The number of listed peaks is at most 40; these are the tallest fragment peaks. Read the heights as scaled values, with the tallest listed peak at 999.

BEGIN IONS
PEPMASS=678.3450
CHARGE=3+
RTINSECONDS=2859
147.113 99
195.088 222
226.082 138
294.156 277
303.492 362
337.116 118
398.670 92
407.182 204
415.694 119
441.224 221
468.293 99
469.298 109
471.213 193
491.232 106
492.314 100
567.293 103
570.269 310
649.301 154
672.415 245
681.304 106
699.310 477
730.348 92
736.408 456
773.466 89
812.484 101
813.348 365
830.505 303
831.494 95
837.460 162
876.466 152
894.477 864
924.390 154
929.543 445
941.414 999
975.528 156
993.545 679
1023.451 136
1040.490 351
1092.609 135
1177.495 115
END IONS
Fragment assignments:
| m/z | ion |
|---|---|
| 941.414 | b8 |
| 894.477 | y8 |
| 993.545 | y9 |
| 699.310 | b6 |
| 736.408 | y6 |
| 929.543 | y9-CH4SO |
| 813.348 | b7 |
| 1040.490 | b9 |
| 570.269 | b5 |
| 294.156 | b3 |
| 195.088 | b2 |
| 441.224 | b4 |
| 407.182 | b7++ |
| 471.213 | b8++ |
| 837.460 | y7 |
| 975.528 | y9-H2O |
| 924.390 | b8-NH3 |
| 876.466 | y8-H2O |
| 1023.451 | b9-NH3 |
| 1092.609 | y10 |
| 681.304 | b6-H2O |
| 491.232 | internal-PM[+15.9949]FV |
| 492.314 | y4 |
| 147.113 | y1 |
| 398.670 | b7-NH3++ |
Rank 1: GHVFEENQVVGTPM[+15.9949]FVVK [99%]
Theoretical neutral mass: 2032.0088 Da; Error: +2.1 ppm; Share of listed intensity explained: 77%; Organism: Drosophila melanogaster; Neutral mass: 2032.013 Da; Order not fixed by the main ion series: G1-H2, P13-M14, F15-V17

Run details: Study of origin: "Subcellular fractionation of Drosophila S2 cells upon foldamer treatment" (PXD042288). The sample was prepared from Drosophila melanogaster. The peptides result from digestion with trypsin. Mass spectrometer Q Exactive HF, fragmentation HCD.